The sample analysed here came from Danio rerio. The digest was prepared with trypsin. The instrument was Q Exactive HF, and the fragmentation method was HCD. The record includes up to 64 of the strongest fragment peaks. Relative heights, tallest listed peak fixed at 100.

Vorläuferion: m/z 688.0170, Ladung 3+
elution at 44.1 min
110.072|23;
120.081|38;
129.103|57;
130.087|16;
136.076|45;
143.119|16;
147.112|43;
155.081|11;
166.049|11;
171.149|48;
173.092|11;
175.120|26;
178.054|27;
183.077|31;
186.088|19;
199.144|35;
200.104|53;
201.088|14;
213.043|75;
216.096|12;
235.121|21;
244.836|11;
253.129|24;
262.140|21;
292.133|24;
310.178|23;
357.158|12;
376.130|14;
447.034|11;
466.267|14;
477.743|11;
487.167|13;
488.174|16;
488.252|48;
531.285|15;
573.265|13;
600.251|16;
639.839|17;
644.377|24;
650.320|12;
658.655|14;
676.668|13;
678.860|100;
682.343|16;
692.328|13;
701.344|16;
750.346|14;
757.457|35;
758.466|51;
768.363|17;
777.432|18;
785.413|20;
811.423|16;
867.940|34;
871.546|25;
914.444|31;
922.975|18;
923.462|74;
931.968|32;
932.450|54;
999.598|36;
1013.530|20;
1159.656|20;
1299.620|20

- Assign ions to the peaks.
  - y(1), 147.112
- y(2), 310.178
- y(4), 466.267
- y(7), 785.413
- y(8), 914.444
- y(9), 1013.530
- y(11)²⁺, 639.839
- y(15)²⁺, 867.940
- y(16)²⁺, 931.968
- b(2), 200.104
- y(1)-H2O, 129.103
- y(1)-NH3, 130.087
- y(16)-H2O²⁺, 922.975
- y(16)-NH3²⁺, 923.462
- b(2)-NH3, 183.077
- precursor-NH3³⁺, 682.343
- immonium H, 110.072
- immonium F, 120.081
- immonium Y, 136.076

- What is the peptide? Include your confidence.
  1. AQQNNVEHKVETFAGVYK | 99%

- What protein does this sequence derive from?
  Small ribosomal subunit protein eS7 (rps7, P62084), residues 161 to 178.

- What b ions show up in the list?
  b2.

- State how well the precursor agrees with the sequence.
  A theoretical m/z of 688.0166 puts the error at +0.6 ppm.